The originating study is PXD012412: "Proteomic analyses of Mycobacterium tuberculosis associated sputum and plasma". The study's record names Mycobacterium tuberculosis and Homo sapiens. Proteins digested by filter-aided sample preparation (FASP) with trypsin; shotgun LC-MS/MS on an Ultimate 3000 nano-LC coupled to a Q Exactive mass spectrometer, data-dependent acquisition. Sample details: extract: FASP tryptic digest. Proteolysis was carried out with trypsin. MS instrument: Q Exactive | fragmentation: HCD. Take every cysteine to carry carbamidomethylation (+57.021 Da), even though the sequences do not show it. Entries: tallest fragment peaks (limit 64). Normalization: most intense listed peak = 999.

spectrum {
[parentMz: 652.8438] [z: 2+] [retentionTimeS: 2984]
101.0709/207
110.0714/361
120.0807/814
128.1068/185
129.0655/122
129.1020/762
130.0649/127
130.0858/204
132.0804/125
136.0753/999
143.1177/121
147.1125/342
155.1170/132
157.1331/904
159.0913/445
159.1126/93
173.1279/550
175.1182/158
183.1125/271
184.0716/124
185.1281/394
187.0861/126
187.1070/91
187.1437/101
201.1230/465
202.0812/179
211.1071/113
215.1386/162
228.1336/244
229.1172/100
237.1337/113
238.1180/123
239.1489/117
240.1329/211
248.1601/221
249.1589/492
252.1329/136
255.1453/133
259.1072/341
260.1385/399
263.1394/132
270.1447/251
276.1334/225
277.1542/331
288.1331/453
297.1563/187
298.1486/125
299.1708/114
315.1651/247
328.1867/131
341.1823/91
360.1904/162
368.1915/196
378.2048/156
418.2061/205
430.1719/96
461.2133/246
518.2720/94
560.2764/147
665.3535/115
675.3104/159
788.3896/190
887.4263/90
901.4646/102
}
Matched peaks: 101.0709 (immonium Q) | 159.0913 (immonium W) | 173.1279 (a2) | 183.1125 (b2-H2O) | 201.1230 (b2) | 248.1601 (y2) | 270.1447 (b3-H2O) | 887.4263 (y7-NH3)
Putative peptide: VTSIQDWVQKT
How sure: speculative, 25%
Alternatives: none close